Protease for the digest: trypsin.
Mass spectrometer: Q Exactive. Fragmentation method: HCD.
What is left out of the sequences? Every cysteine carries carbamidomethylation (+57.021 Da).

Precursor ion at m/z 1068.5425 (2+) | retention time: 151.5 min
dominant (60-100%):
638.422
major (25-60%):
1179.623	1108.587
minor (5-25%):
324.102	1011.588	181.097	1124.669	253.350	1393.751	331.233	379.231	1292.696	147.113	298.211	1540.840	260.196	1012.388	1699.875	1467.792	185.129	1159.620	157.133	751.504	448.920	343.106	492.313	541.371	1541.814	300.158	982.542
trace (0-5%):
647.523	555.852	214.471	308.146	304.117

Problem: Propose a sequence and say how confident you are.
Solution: YCLTMDDLLMELPPIAIK - 0.99

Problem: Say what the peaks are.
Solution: 147.113 y1 | 260.196 y2 | 331.233 y3 | 541.371 y5 | 638.422 y6 | 751.504 y7 | 1011.588 y9 | 1124.669 y10 | 1467.792 y13 | 1699.875 y15 | 324.102 b2 | 157.133 internal IA-CO | 185.129 internal IA | 298.211 internal IAI | 379.231 internal PPIA | 492.313 internal PPIAI

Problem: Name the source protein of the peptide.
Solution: phosphatidylinositol-3,5-bisphosphate 3-phosphatase (NEMVEDRAFT_v1g235730, A7SNP0), residues 596 to 613.

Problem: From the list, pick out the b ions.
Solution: b2.

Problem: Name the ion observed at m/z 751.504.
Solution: m/z 751.504 is identified as y7, representing the last 7 residues (LPPIAIK), charge 1+.